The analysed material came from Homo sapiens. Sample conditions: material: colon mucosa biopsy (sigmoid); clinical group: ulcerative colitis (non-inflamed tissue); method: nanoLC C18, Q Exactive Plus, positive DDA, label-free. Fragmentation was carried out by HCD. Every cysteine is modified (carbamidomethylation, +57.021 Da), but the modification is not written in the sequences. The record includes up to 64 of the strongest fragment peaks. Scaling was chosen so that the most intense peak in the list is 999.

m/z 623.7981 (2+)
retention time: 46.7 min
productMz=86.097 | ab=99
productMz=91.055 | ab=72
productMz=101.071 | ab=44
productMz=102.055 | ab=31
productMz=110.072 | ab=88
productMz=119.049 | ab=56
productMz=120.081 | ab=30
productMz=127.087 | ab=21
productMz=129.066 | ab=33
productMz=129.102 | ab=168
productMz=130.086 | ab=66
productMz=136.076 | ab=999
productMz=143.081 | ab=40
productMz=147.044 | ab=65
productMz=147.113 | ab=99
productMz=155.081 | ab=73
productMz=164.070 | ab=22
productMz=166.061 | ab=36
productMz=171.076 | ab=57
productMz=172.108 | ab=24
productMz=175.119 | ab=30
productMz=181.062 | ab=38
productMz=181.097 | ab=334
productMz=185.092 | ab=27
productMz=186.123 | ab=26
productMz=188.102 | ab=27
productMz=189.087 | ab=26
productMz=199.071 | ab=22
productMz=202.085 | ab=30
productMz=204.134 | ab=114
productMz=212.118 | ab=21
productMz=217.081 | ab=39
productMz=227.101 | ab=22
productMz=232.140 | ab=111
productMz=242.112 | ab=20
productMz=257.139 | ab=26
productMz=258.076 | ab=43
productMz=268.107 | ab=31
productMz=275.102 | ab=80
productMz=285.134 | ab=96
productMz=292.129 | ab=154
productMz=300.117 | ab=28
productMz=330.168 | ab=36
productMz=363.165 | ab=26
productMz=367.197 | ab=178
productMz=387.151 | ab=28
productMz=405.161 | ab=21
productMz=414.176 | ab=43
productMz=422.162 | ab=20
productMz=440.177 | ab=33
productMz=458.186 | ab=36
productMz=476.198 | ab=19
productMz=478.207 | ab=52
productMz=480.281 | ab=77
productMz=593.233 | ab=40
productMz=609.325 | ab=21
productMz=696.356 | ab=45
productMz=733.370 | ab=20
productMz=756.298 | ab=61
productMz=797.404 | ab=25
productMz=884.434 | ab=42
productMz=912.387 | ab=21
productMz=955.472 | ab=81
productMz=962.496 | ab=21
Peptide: YQASTSELYGK
Confidence in the match: 0.99
Modified residues: none
Elemental formula: C55H83N13O20
Bond coverage: 9 of 10
Organism: Homo sapiens
Observed mass: 1245.582 Da
Order taken from the database: Y1-Q2
Annotation:
imm L/I: 86.097
imm Q: 101.071
imm E: 102.055
y1-H2O: 129.102
y1-NH3: 130.086
imm Y: 136.076
y1: 147.113
internal-ST-H2O: 171.076
y2-H2O: 186.123
internal-ST: 189.087
internal-SE-H2O: 199.071
y2: 204.134
internal-SE: 217.081
b2-NH3: 275.102
b2: 292.129
internal-SEL: 330.168
b3: 363.165
y3: 367.197
internal-STSE: 405.161
y4: 480.281
y5: 609.325
y6: 696.356
y7: 797.404
y8: 884.434
y9: 955.472